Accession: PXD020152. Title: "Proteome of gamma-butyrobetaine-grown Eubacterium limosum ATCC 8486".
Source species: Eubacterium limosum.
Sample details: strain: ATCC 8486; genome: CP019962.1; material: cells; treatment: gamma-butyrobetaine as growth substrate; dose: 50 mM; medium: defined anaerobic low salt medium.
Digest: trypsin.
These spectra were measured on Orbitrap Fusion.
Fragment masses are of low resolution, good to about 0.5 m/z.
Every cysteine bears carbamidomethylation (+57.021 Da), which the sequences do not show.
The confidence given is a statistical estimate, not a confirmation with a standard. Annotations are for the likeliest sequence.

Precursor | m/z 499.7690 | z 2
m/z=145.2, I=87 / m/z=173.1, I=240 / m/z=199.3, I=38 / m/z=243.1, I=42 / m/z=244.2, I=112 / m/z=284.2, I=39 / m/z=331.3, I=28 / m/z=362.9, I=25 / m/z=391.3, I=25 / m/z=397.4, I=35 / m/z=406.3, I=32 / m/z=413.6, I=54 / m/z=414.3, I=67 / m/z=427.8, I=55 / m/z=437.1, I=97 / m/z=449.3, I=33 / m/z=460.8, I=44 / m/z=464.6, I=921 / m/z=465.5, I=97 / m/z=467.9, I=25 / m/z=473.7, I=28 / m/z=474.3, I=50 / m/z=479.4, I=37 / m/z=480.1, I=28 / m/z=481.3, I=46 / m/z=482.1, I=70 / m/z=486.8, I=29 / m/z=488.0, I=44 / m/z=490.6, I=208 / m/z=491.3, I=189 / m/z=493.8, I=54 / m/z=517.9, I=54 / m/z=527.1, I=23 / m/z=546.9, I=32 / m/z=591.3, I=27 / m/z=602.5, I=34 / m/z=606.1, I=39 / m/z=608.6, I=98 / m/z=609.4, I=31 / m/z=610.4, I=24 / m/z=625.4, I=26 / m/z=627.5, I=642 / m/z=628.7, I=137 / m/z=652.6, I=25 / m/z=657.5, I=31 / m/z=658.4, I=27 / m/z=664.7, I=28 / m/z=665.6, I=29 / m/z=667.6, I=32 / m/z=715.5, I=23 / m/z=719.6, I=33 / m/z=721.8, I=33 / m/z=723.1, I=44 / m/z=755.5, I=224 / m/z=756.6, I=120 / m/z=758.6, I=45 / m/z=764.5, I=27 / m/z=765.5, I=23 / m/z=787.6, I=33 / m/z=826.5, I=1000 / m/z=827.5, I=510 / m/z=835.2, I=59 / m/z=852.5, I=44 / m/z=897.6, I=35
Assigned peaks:
331.3  y3
608.6  y5
755.5  y6
826.5  y7
897.6  y8
449.3  y8(2+)
173.1  b2
244.2  b3
391.3  b4
852.5  b8
591.3  y5-NH3
145.2  a2
490.6  precursor-H2O(2+)
609.4  y5+i
756.6  y6+i
827.5  y7+i
Likeliest peptide: TAAFNYAIK
Estimated probability: 0.99
Calculated mass: 997.5233 Da
Share of listed intensity explained: 44%
Order not fixed by the main ion series: N5-Y6, A7-I8